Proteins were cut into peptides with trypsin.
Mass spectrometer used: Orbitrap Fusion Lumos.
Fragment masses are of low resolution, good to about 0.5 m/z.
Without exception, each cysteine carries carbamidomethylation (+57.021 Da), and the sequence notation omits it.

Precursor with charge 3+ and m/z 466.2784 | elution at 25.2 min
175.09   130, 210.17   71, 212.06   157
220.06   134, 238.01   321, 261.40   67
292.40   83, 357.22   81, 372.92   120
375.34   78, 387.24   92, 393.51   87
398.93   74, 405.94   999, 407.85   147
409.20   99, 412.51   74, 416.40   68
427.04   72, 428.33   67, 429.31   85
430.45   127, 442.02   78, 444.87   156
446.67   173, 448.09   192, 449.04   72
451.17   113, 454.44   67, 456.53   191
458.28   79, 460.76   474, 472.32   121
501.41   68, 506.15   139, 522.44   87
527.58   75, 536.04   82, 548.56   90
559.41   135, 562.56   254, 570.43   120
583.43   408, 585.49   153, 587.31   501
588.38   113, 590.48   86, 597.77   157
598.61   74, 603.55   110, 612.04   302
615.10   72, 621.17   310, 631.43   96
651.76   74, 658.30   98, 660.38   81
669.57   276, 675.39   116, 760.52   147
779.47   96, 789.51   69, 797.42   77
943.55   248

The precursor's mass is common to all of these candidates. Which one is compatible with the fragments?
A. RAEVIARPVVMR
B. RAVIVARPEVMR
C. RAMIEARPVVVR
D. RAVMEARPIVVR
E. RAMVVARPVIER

Best fit: D
Matched ions (b and y): 7 for A, 7 for B, 8 for C, 15 for D and 5 for E.

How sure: high, 99%
Fragment assignments: 405.94 [y7^2], 587.31 [b5], 583.43 [y5], 621.17 [y11^2], 612.04 [b11^2], 562.56 [b10^2], 456.53 [b8^2], 585.49 [y10^2], 407.85 [b7^2], 175.09 [y1], 588.38 [b5+i], 658.30 [b6], 292.40 [y5^2], 536.04 [y9^2], 458.28 [b4], 797.42 [b7-NH3], 398.93 [b7-H2O^2], 210.17 [b2-H2O]